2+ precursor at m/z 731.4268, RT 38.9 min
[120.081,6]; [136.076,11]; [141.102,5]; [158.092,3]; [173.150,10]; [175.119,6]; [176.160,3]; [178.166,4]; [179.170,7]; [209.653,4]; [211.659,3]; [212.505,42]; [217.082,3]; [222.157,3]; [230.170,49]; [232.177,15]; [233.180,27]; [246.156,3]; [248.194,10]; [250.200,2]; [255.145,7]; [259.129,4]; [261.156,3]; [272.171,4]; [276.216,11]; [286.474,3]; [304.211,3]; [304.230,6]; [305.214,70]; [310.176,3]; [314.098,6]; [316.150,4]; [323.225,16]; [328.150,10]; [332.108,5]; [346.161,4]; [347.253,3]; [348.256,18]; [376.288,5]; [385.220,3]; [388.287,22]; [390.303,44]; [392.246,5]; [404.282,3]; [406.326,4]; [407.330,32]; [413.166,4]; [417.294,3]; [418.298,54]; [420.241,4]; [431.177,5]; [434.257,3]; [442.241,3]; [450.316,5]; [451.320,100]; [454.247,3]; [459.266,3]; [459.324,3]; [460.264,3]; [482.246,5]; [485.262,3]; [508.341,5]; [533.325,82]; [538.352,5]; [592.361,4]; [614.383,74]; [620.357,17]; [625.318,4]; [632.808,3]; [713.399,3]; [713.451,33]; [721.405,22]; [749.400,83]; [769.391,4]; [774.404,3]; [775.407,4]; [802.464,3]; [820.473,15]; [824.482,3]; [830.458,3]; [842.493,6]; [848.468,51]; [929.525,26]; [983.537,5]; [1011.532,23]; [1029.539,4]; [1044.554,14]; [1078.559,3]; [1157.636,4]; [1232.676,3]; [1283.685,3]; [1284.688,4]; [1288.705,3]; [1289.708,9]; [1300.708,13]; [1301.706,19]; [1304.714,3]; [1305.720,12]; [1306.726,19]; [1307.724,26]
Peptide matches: {"(+304.21)-IDSEVYK(+304.21)": 0.99}
Modified residues: a TMTpro tag on the N-terminus and a TMTpro tag on K7; Matched intensity: 57%; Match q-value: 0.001
Peak assignments: 136.076 [imm. Y], 217.082 [internal-SE], 305.214 [tag ion], 314.098 [internal-DSE-H2O], 316.150 [internal-SEV], 332.108 [internal-DSE], 390.303 [a1+], 418.298 [b1+], 431.177 [internal-DSEV], 451.320 [y1+], 533.325 [b2+], 592.361 [a3+], 614.383 [y2+], 620.357 [b3+], 713.451 [y3+], 721.405 [a4+], 749.400 [b4+], 820.473 [a5+], 824.482 [y4-H2O+], 830.458 [b5-H2O+], 842.493 [y4+], 848.468 [b5+], 929.525 [y5+], 983.537 [a6+], 1011.532 [b6+], 1044.554 [y6+]

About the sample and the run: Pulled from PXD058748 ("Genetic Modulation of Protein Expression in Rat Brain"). organism=Rattus norvegicus. The sample: material: whole brain. The proteins underwent trypsin digestion. Spectra were acquired by HCD fragmentation; the instrument was Orbitrap Fusion.